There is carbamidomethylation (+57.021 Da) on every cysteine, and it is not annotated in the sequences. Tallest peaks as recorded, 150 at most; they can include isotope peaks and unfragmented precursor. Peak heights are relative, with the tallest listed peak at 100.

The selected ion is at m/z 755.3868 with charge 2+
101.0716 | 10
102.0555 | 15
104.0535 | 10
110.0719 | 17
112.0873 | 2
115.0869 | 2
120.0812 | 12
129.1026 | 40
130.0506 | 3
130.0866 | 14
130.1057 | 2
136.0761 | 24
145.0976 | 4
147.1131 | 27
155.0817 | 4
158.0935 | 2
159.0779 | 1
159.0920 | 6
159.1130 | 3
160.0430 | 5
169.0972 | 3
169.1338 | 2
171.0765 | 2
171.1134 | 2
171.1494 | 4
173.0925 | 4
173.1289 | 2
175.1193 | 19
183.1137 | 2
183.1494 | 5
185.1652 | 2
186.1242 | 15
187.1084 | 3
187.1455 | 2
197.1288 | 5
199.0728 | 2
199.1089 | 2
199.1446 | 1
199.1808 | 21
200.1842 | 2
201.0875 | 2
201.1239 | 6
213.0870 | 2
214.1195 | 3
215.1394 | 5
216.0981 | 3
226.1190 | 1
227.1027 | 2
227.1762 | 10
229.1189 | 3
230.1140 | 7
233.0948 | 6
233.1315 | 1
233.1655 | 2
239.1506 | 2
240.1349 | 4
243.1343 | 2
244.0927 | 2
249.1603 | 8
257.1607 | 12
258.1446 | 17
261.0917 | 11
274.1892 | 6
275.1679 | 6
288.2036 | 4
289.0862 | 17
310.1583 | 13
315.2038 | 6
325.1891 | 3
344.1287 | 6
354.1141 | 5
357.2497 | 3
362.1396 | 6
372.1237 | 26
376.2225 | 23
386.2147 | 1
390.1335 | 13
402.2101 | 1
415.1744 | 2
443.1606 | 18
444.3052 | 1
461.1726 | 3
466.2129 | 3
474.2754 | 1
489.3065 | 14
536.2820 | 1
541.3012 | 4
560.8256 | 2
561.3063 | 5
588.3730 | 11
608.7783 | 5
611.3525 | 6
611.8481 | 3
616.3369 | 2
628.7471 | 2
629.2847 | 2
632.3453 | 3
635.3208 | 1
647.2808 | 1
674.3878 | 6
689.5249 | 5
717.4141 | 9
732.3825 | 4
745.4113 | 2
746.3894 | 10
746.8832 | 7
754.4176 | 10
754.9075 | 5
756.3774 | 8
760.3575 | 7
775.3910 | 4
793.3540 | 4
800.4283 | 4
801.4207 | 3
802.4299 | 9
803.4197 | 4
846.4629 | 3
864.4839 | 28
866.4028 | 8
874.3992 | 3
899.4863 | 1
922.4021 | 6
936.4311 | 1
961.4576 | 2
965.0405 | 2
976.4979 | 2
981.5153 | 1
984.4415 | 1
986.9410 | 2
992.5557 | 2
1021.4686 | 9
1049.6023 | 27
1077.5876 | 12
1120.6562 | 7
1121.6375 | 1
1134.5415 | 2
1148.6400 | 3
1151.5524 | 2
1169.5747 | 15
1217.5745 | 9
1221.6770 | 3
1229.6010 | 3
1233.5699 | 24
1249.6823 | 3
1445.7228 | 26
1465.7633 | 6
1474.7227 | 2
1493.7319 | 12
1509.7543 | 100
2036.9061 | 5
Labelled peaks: 147.1131 y(1) +K; 275.1679 y(2) +Q; 376.2225 y(3) +T; 489.3065 y(4) +L; 588.3730 y(5) +V; 717.4141 y(6) +E; 864.4839 y(7) +F; 1049.6023 y(9) +GK; 1120.6562 y(10) +A; 560.8256 y(10)++; 1221.6770 y(11) +T; 611.3525 y(11)++; 160.0430 b(1) +[Formyl]-M; 289.0862 b(2) +E; 390.1335 b(3) +T; 461.1726 b(4) +A; 793.3540 b(7) +GKF; 922.4021 b(8) +E; 1021.4686 b(9) +V; 1134.5415 b(10) +L; 129.1026 y(1)-H2O; 130.0866 y(1)-NH3; 257.1607 y(2)-H2O; 258.1446 y(2)-NH3; 846.4629 y(7)-H2O; 372.1237 b(3)-H2O; 443.1606 b(4)-H2O; 1217.5745 b(11)-H2O; 261.0917 a(2); 362.1396 a(3); 746.3894 precursor-H2O++; 230.1140 internal TAG; 101.0716 immonium Q; 102.0555 immonium E; 104.0535 immonium M; 120.0812 immonium F; 130.1057 y(1)-H2O 13C
Sequence: [Formyl]-METAGKFEVLTQK (good)
Molecular formula: C66H108N16O22S | Precursor mass error: +3.0 ppm | Matched intensity: 41% | Backbone bonds with an ion: 11 of 12

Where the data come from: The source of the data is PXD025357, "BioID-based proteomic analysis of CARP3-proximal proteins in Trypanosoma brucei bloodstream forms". Sample organism: Trypanosoma brucei. Sample conditions: material: cells; time: bloodstream form. The enzyme used for digestion was trypsin. The instrument in this experiment was Q Exactive. Where isotope peaks gave a fragment's charge, it was converted to its singly charged m/z.